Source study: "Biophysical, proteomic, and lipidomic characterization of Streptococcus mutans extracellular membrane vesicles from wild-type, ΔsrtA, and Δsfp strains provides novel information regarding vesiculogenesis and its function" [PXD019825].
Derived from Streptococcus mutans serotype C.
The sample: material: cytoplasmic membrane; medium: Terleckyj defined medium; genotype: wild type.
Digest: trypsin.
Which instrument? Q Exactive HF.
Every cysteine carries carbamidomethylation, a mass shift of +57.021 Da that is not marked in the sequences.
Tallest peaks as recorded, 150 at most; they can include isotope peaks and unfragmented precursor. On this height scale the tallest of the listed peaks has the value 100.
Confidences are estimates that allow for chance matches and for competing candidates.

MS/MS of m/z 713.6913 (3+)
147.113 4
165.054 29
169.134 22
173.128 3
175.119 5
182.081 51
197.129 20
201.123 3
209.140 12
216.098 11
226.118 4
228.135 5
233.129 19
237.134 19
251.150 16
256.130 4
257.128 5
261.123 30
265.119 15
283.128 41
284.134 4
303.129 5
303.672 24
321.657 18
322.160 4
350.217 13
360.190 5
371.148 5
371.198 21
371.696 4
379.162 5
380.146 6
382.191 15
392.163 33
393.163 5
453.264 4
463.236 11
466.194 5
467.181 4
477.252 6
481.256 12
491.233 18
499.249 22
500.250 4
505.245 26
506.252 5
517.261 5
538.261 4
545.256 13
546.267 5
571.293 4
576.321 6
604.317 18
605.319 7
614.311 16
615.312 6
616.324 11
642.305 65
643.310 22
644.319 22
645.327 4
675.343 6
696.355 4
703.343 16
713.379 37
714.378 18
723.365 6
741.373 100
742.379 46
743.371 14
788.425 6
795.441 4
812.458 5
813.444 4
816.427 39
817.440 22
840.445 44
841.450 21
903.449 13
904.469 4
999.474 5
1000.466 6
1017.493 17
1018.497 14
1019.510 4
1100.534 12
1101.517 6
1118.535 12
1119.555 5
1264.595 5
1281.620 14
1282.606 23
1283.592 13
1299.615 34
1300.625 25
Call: VPYMIHVPGTDKGFISNTY
Match confidence: 90%
PTMs: none
Molecular formula: C99H147N23O28S
Calculated monoisotopic mass: 2138.0507 Da
Precursor error: +0.7 ppm
Cleavages seen: 8 of 18
Precursor neutral mass: 2138.052 Da
Order not fixed by the main ion series: V1-P2, P8-N17
Fragment annotation:
- a2+, 169.134
- y1+, 182.081
- b2+, 197.129
- int PGT, 256.130
- y2-H2O+, 265.119
- y2+, 283.128
- y2+ isotope, 284.134
- int SNT, 303.129
- int IHV, 350.217
- b3+, 360.190
- y3-H2O+, 379.162
- y3-NH3+, 380.146
- int MIH, 382.191
- int PYM, 392.163
- int PYM isotope, 393.163
- a4+, 463.236
- y4-H2O+, 466.194
- y4-NH3+, 467.181
- int MIHV, 481.256
- b4+, 491.233
- int PGTDK, 499.249
- int PGTDK isotope, 500.250
- int PYMI, 505.245
- int PYMI isotope, 506.252
- int YMIH, 545.256
- a5+, 576.321
- b5+, 604.317
- b5+ isotope, 605.319
- int PYMIH, 642.305
- int PYMIH isotope, 643.310
- a6+, 713.379
- a6+ isotope, 714.378
- b6-H2O+, 723.365
- b6+, 741.373
- b6+ isotope, 742.379
- b7+, 840.445
- b7+ isotope, 841.450
- y12-H2O+, 1281.620
- y12-NH3+, 1282.606
- y12+, 1299.615
- y12+ isotope, 1300.625